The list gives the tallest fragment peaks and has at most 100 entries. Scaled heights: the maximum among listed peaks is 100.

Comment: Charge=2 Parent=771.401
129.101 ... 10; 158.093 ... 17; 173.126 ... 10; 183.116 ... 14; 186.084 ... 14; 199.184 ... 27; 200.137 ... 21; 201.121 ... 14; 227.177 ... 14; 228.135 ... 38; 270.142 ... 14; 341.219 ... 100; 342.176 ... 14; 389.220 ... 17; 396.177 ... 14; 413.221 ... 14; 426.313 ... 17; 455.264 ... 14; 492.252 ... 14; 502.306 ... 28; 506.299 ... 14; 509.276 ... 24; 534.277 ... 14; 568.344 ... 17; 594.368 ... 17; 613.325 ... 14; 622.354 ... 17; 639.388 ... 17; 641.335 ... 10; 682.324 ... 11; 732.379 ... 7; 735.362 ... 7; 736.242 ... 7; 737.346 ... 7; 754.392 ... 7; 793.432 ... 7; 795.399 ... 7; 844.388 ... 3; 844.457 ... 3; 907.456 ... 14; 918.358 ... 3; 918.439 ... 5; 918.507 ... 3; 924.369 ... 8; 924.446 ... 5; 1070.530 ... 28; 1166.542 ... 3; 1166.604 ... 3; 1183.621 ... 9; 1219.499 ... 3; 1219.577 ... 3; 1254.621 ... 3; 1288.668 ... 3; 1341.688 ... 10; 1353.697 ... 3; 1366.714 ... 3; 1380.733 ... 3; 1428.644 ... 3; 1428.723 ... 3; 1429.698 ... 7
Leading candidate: ISSALYNYQINQK
Confidence in the match: high, 99%
Close rivals: none found
Modifications: none; Theoretical neutral mass: 1540.7886 Da; Backbone bonds with an ion: 8 of 12; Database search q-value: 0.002; Protein's organism: Cicer arietinum
Peak identities: a2 = 173.126, b2-H2O = 183.116, b2 = 201.121, b3-H2O = 270.142, y3 = 389.220, y4 = 502.306, y5-NH3 = 613.325, y6 = 793.432, y7 = 907.456, y8 = 1070.530, y9-NH3 = 1166.604, y9 = 1183.621, y11 = 1341.688, y12 = 1428.723

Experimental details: The biological material was derived from Cicer arietinum. Digestion was done with trypsin. Data were collected on TripleTOF 6600.